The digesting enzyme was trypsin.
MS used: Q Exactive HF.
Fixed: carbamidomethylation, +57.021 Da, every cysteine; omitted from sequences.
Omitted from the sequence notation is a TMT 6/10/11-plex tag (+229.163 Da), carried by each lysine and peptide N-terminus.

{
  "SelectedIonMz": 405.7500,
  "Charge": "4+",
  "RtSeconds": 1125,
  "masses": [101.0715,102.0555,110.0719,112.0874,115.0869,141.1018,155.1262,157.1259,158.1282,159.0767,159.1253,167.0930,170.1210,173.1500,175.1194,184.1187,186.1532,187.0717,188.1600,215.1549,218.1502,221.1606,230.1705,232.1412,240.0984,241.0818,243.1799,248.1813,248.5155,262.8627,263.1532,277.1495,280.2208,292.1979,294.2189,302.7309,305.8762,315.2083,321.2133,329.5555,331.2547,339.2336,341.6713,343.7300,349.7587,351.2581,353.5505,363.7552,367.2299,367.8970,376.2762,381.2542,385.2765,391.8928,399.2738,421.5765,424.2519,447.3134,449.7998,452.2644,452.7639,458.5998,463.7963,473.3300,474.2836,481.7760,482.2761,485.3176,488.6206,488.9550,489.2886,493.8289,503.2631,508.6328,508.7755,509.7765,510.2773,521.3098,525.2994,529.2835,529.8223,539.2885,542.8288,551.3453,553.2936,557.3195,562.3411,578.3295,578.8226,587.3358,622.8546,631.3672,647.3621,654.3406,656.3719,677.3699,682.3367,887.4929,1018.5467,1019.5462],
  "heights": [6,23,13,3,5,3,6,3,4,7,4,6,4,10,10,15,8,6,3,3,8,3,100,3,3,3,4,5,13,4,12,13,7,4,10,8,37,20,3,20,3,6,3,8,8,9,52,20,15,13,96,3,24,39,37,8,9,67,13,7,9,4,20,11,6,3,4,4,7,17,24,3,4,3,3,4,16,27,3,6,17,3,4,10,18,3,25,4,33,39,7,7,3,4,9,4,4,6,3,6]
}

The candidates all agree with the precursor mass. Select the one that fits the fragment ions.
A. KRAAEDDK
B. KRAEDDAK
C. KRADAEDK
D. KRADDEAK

B, that is, KRAEDDAK. Matched b and y ion counts: 4 for A, 12 for B, 4 for C and 7 for D.

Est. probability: 0.98
What each peak is:
230.1705  cleaved tag
376.2762  y(1)
447.3134  y(2)
353.5505  b(5)+++
391.8928  b(6)+++
587.3358  b(6)++
399.2738  b(3)-NH3++
578.8226  b(6)-NH3++
521.3098  b(5)-NH3++
562.3411  y(3)
102.0555  immonium E
315.2083  b(4)+++
363.7552  b(2)-NH3++
463.7963  b(4)-NH3++
529.8223  b(5)++
248.5155  b(2)+++
294.2189  b(1)++
622.8546  b(7)++
159.0767  internal DA-CO
187.0717  internal DA
677.3699  y(4)
578.3295  b(6)-H2O++
112.0874  immonium R-NH3